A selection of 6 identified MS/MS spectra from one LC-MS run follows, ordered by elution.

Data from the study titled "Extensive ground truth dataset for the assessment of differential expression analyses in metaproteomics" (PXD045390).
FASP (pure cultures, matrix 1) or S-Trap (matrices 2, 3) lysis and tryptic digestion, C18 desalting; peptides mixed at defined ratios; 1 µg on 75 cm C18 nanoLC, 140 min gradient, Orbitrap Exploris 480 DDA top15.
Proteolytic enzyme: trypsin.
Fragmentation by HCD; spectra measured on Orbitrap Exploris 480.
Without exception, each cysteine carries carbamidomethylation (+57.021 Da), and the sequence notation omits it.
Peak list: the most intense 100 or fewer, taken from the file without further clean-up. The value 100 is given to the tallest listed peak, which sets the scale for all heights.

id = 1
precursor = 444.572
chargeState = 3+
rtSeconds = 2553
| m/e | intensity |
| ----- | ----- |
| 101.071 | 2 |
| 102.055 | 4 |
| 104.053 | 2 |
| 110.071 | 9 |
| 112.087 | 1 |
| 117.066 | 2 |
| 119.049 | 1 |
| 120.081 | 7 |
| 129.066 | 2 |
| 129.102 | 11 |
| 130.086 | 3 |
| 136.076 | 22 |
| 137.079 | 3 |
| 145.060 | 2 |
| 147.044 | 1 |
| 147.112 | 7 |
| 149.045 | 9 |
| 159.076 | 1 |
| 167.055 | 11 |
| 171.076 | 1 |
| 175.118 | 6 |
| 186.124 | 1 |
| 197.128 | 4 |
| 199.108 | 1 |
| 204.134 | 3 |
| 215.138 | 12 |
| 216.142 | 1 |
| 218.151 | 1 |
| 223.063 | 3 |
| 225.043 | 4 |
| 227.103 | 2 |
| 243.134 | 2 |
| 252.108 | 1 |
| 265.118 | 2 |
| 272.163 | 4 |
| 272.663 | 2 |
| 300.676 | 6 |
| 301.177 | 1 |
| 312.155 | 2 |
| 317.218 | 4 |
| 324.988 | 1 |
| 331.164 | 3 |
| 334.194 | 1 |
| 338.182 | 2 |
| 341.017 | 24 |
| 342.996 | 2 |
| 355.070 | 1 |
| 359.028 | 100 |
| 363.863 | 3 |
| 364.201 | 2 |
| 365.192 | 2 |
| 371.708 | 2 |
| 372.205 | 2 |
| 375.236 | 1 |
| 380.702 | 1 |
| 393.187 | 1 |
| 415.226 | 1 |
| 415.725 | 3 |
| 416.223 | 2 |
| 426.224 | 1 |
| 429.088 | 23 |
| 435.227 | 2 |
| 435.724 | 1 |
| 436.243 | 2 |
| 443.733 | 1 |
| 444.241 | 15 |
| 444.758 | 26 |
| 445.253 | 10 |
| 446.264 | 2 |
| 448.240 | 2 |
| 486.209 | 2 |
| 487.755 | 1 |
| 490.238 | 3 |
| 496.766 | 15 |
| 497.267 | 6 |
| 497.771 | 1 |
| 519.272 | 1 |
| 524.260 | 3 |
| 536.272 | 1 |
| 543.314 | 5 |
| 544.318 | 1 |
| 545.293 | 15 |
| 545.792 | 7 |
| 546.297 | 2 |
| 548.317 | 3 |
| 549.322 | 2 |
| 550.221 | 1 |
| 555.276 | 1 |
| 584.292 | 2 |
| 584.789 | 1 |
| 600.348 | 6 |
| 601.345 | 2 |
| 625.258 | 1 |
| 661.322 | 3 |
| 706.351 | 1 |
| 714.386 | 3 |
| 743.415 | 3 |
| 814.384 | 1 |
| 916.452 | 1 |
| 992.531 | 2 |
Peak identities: 175.12 (y1+), 375.24 (y3+), 600.35 (y5+), 300.68 (y5++), 448.24 (y8++), 992.53 (y9+), 496.77 (y9++), 545.29 (y10++), 363.86 (y10+++), 243.13 (b2+), 487.76 (y9-H2O++), 102.06 (a1+), 215.14 (a2+), 101.07 (immonium Q), 110.07 (immonium H), 112.09 (immonium R-NH3), 216.14 (a2+ iso1), 301.18 (y5++ iso1), 364.20 (y10+++ iso1), 497.27 (y9++ iso1), 497.77 (y9++ iso2), 545.79 (y10++ iso1), 546.30 (y10++ iso2)
Best candidate: EIPPGTHPQVTR - very strong, 98%
Modified residues: none | Elemental formula: C58H94N18O18
Likely co-fragmented peptide: YGGHAMGNPELGK, charge 3, m/z 444.21; its peaks: 147.11 (y1+), 204.13 (y2+), 317.22 (y3+), 446.26 (y4+), 486.21 (b5+), 543.31 (y5+), 916.45 (y9+)

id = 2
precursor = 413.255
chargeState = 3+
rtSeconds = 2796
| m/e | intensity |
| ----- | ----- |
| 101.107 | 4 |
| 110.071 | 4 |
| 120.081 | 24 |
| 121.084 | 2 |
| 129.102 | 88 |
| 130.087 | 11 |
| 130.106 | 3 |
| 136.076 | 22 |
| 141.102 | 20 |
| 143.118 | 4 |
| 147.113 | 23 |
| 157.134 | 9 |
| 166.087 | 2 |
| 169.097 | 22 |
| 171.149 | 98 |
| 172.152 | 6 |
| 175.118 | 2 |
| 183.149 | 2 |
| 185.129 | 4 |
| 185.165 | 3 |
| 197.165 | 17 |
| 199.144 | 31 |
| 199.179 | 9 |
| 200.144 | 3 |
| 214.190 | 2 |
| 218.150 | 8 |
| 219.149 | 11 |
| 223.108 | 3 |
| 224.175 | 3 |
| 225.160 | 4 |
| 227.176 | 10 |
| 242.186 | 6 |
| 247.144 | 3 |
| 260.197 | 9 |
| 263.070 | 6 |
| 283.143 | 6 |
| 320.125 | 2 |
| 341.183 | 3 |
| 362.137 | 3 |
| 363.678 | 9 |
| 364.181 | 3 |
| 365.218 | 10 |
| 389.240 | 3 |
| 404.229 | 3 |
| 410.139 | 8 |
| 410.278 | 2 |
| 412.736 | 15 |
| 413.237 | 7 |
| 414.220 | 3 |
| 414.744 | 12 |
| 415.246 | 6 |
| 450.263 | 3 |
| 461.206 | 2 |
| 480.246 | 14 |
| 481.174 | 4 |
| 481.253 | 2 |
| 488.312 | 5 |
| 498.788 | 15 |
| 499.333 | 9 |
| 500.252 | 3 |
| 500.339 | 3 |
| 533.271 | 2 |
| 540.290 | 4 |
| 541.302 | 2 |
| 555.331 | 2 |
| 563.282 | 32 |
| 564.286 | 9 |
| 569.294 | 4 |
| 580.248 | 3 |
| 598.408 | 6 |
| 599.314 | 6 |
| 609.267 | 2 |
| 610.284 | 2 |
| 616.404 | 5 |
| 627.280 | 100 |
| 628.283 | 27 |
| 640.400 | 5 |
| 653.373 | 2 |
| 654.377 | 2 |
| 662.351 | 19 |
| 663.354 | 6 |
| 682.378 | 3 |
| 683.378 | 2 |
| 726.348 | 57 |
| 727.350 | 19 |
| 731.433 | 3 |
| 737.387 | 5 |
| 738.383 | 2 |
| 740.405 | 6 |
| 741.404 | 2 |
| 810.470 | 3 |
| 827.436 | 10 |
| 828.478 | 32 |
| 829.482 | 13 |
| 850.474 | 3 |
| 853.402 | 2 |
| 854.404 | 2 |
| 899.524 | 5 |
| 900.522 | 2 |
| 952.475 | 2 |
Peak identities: 147.11 (y1+), 260.20 (y2+), 389.24 (y3+), 488.31 (y4+), 616.40 (y5+), 731.43 (y6+), 828.48 (y7+), 899.52 (y8+), 450.26 (y8++), 498.79 (y9++), 555.33 (y10++), 242.19 (b2+), 410.28 (b4+), 129.10 (y1-H2O+), 130.09 (y1-NH3+), 810.47 (y7-H2O+), 224.18 (b2-H2O+), 225.16 (b2-NH3+), 101.11 (a1+), 214.19 (a2+), 130.11 (y1-H2O+ iso1), 829.48 (y7+ iso1), 900.52 (y8+ iso1)
Best candidate: KIPAPDKVEIK - very strong, 99%
Modified residues: none | Elemental formula: C57H100N14O16
Likely co-fragmented peptide: VVM(ox)DFAK, charge 2, m/z 413.21; its peaks: 199.14 (b2+), 218.15 (y2+), 365.22 (y3+), 461.21 (b4+), 480.25 (y4+), 627.28 (y5+), 726.35 (y6+)

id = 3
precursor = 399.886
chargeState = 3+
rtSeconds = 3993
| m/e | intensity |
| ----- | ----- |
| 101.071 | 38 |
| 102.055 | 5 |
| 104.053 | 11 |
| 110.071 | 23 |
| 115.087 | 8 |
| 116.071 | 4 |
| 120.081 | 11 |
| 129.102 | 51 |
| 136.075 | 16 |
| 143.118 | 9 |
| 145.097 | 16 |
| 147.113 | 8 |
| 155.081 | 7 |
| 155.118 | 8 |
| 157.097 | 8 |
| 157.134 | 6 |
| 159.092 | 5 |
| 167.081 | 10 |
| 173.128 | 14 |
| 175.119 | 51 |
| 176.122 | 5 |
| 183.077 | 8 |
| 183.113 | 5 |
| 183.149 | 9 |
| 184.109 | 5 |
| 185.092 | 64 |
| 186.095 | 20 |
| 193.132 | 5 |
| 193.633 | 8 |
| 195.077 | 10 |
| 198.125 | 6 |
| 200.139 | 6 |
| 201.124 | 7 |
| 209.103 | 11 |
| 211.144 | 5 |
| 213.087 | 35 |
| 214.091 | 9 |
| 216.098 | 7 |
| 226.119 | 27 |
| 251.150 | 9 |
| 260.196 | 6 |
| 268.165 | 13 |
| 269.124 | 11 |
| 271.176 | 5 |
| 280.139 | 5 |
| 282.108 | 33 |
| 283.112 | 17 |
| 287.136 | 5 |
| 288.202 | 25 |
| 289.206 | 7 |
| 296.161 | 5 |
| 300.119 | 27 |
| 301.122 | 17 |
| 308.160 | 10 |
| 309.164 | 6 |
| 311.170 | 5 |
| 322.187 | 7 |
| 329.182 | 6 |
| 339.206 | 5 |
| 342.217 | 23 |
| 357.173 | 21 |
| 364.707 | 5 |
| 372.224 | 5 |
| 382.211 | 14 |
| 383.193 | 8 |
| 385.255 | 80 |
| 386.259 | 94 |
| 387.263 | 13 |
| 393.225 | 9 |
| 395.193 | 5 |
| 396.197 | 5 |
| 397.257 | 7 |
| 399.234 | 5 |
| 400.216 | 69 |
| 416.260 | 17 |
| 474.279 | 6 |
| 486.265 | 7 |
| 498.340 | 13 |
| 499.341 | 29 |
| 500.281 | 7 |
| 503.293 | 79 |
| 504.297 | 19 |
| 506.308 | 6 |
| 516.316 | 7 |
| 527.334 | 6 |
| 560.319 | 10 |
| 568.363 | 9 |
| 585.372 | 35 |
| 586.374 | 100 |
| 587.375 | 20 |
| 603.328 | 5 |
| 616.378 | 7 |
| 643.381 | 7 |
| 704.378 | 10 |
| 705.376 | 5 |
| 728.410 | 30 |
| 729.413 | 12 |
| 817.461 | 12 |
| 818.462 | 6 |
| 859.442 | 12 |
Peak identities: 147.11 (y1+), 260.20 (y2+), 397.26 (y3+), 560.32 (y4+), 728.41 (y6+), 364.71 (y6++), 859.44 (y7+), 211.14 (b2+), 339.21 (b3+), 129.10 (y1-H2O+), 193.13 (b2-H2O+), 183.15 (a2+), 101.07 (immonium Q), 104.05 (immonium M), 110.07 (immonium H), 136.08 (immonium Y), 729.41 (y6+ iso1)
Best candidate: LPQMPAYHLK - strong, 90%
Modified residues: none | Elemental formula: C56H88N14O13S
Likely co-fragmented peptide: DPSLPIR, charge 2, m/z 399.23; its peaks: 175.12 (y1+), 213.09 (b2+), 288.20 (y2+), 300.12 (b3+), 385.26 (y3+), 498.34 (y4+), 585.37 (y5+)

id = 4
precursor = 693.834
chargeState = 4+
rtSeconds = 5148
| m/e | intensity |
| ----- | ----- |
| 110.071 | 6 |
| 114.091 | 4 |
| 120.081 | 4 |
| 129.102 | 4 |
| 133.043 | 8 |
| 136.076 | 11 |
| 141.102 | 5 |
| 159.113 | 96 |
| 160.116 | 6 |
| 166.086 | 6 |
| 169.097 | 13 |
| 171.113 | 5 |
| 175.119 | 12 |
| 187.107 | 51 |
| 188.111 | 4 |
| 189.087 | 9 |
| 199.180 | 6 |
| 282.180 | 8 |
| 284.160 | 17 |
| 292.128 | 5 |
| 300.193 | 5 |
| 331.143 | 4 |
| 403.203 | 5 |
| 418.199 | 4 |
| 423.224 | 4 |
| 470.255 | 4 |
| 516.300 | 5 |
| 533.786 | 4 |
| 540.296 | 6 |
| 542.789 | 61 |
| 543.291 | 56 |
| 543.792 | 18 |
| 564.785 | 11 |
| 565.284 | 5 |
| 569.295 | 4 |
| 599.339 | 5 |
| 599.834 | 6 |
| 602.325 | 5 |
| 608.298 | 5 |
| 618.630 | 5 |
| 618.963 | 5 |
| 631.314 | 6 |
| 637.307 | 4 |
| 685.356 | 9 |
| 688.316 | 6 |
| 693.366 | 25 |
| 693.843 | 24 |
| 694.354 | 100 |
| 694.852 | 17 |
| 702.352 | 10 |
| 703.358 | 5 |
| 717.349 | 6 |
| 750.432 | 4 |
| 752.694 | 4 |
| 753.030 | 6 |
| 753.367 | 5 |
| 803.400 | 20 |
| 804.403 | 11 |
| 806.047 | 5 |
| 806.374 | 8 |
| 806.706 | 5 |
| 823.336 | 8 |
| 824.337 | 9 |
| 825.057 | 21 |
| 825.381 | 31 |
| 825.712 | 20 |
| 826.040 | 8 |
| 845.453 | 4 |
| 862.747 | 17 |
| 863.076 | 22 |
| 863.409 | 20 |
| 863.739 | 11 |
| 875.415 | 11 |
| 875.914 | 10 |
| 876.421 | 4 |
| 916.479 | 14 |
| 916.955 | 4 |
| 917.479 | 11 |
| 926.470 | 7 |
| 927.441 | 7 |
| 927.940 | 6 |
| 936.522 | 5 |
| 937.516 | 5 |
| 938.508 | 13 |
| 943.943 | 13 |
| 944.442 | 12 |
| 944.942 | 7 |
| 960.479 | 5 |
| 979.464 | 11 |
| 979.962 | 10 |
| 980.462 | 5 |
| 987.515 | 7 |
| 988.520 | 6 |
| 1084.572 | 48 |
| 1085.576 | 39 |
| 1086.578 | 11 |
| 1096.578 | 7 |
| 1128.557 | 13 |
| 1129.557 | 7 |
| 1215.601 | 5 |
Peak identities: 175.12 (y1+), 418.20 (y4+), 602.33 (y6+), 717.35 (y7+), 845.45 (y8+), 423.22 (y8++), 960.48 (y9+), 1128.56 (y11+), 564.79 (y11++), 1215.60 (y12+), 608.30 (y12++), 688.32 (y13++), 875.42 (y17++), 943.94 (y18++), 979.46 (y19++), 752.69 (y22+++), 806.05 (y23+++), 825.06 (y24+++), 862.75 (y25+++), 187.11 (b2+), 300.19 (b3+), 169.10 (b2-H2O+), 282.18 (b3-H2O+), 159.11 (a2+), 171.11 (LG internal), 331.14 (LGC internal), 110.07 (immonium H), 120.08 (immonium F), 133.04 (immonium C(cam)), 160.12 (a2+ iso1), 188.11 (b2+ iso1), 565.28 (y11++ iso1), 753.03 (y22+++ iso1), 753.37 (y22+++ iso2), 806.37 (y23+++ iso1), 806.71 (y23+++ iso2), 863.08 (y25+++ iso1), 863.41 (y25+++ iso2), 863.74 (y25+++ iso3), 875.91 (y17++ iso1), 876.42 (y17++ iso2), 944.44 (y18++ iso1), 944.94 (y18++ iso2), 979.96 (y19++ iso1), 980.46 (y19++ iso2), 1129.56 (y11+ iso1)
Best candidate: SVLGCANLAHGFAVCSPADKDALAGDR - very strong, 99%
Modified residues: only the fixed ones | Elemental formula: C116H186N36O39S2
Likely co-fragmented peptide: TSIPALTADIGGNR, charge 2, m/z 693.37; its peaks: 189.09 (b2+), 403.20 (y4+), 631.31 (y6+), 702.35 (y7+), 803.40 (y8+), 916.48 (y9+), 987.52 (y10+), 1084.57 (y11+)

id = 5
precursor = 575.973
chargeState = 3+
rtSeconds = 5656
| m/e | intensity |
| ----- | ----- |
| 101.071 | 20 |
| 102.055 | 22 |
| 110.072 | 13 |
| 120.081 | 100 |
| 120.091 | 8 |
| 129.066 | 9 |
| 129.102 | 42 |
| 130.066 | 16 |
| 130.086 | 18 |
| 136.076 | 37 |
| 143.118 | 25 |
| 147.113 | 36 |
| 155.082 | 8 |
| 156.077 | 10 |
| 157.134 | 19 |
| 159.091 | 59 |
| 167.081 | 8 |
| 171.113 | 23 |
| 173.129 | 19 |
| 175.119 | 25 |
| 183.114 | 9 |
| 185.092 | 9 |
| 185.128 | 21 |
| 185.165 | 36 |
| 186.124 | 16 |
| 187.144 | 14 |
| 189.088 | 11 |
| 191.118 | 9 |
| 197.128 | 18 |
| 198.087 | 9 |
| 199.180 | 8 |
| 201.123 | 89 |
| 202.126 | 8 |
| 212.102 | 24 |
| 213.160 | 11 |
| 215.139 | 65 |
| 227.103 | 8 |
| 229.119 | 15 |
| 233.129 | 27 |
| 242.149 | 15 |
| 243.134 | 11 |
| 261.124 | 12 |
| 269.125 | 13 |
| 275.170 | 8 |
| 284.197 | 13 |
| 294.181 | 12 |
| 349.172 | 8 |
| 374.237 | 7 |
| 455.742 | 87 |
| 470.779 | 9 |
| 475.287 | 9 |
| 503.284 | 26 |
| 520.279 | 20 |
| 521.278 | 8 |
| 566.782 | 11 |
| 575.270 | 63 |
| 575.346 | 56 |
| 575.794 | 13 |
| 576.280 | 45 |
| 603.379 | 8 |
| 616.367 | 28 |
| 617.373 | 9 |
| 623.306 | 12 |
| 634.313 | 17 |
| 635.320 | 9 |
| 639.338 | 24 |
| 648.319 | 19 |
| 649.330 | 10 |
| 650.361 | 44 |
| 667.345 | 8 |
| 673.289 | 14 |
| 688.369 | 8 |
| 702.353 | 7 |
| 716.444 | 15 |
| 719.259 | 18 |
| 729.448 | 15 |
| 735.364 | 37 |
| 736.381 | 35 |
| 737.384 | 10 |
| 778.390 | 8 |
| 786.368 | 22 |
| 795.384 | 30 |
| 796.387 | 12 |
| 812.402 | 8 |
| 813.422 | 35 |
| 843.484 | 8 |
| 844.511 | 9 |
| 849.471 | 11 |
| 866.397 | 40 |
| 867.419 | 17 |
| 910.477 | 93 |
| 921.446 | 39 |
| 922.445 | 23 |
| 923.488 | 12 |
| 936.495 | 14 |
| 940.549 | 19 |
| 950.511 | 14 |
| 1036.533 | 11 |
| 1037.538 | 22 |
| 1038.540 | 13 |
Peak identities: 147.11 (y1+), 275.17 (y2+), 374.24 (y3+), 503.28 (y4+), 616.37 (y5+), 729.45 (y6+), 843.48 (y7+), 940.55 (y8+), 470.78 (y8++), 639.34 (b6+), 786.37 (b7+), 129.10 (y1-H2O+), 130.09 (y1-NH3+), 101.07 (immonium Q), 102.06 (immonium E), 617.37 (y5+ iso1)
Best candidate: IPEVAEM(ox)PNLIEVQK - strong, 90%
Modified residues: oxidation on M7 | Elemental formula: C76H128N18O25S

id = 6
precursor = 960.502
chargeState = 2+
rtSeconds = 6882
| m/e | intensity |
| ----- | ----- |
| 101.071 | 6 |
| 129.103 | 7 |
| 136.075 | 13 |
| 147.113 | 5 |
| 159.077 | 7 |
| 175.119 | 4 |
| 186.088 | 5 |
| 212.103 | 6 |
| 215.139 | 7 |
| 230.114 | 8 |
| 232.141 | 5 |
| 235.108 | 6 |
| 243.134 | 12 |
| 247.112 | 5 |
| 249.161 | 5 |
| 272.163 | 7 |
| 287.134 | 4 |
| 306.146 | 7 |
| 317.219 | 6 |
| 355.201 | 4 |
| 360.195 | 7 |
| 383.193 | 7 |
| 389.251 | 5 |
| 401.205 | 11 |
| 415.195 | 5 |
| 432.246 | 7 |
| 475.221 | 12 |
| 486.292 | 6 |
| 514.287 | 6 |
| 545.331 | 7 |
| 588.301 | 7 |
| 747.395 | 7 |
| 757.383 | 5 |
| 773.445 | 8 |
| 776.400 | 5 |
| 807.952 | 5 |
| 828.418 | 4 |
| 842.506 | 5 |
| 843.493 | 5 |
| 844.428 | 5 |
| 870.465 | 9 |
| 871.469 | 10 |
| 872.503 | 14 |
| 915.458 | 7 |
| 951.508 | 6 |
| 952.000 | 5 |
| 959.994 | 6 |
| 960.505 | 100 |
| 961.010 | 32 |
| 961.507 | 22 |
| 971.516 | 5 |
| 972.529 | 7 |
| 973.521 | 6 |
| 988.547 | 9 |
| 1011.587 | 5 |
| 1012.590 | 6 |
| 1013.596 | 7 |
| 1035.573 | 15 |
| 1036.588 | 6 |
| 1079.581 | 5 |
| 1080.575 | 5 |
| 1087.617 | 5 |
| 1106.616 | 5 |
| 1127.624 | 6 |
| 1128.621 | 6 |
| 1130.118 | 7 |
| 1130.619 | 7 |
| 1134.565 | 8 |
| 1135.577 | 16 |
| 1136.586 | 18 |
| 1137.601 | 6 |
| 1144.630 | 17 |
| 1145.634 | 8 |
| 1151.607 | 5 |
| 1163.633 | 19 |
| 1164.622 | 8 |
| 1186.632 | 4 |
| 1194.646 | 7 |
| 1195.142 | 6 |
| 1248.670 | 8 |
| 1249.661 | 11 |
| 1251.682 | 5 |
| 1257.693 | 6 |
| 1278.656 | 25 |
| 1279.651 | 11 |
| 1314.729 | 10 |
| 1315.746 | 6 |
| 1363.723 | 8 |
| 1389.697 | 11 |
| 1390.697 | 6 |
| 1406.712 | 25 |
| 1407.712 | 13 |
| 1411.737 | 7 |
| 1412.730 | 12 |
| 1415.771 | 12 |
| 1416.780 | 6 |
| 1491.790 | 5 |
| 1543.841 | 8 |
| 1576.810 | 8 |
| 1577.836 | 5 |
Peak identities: 147.11 (y1+), 317.22 (y3+), 432.25 (y4+), 545.33 (y5+), 773.45 (y7+), 872.50 (y8+), 1035.57 (y9+), 1106.62 (y10+), 1163.63 (y11+), 1278.66 (y12+), 1406.71 (y13+), 1576.81 (y15+), 243.13 (b2+), 401.21 (b4+), 514.29 (b5+), 757.38 (b7+), 129.10 (y1-H2O+), 1389.70 (y13-NH3+), 383.19 (b4-H2O+), 215.14 (a2+), 486.29 (a5+), 951.51 (p-H2O++), 960.51 (p++), 272.16 (TGI internal), 101.07 (immonium Q), 136.08 (immonium Y), 961.01 (p++ iso1), 961.51 (p++ iso2), 1279.65 (y12+ iso1), 1390.70 (y13-NH3+ iso1), 1407.71 (y13+ iso1)
Best candidate: IETGIQDGAYVEVIDGLK - very strong, 99%
Modified residues: none | Elemental formula: C85H138N20O30